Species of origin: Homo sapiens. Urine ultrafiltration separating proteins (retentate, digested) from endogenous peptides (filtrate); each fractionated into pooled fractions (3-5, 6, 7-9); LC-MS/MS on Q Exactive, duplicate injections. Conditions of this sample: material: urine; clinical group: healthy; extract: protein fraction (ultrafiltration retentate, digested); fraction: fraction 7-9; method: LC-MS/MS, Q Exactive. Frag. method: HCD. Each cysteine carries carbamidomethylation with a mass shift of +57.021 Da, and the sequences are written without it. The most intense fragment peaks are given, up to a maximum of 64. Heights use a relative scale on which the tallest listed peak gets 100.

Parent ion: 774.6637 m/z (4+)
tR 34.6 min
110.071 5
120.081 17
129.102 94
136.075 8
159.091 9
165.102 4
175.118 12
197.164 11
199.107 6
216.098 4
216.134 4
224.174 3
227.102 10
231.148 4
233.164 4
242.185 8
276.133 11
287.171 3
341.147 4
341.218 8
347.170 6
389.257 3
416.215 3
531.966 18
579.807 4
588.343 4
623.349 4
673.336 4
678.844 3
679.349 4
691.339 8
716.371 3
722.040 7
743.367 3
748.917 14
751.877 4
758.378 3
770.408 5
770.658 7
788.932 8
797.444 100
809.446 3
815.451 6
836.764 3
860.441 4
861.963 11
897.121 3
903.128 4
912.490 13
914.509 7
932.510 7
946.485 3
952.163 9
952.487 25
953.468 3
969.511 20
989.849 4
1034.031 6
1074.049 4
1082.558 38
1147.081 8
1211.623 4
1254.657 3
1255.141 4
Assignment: KIFQASKEPENTEPPTVIRDNINWLR [99%]
Molecular formula: C138H219N39O42
Mass error: +1.8 ppm
Share of listed intensity explained: 66%
Cleavages seen: 16 of 25
Organism: Homo sapiens
Peak assignments: 120.081 (imm. F), 159.091 (imm. W), 175.118 (y1), 199.107 (int PT), 216.098 (int NT), 216.134 (int SK), 224.174 (b2-18), 227.102 (int EP), 242.185 (b2), 276.133 (int FQ), 287.171 (int ASK), 341.147 (int PEN), 347.170 (int FQA), 389.257 (b3), 416.215 (int ASKE), 531.966 (y13^3), 579.807 (b10^2), 588.343 (b5), 678.844 (b12-17^2), 679.349 (b12-17^2+i), 722.040 (y18^3), 743.367 (b13-17^2), 748.917 (y12^2), 751.877 (b13^2), 770.408 (p-17^4), 770.658 (p-17^4+i), 788.932 (y13-17^2), 797.444 (y13^2), 815.451 (y6), 836.764 (b22^3), 860.441 (y22^3), 861.963 (y14^2), 903.128 (y23^3), 912.490 (y15^2), 914.509 (b8-18), 932.510 (b8), 969.511 (y16^2), 989.849 (y25^3), 1034.031 (y17^2), 1074.049 (y18-17^2), 1082.558 (y18^2), 1147.081 (y19^2), 1254.657 (b22^2)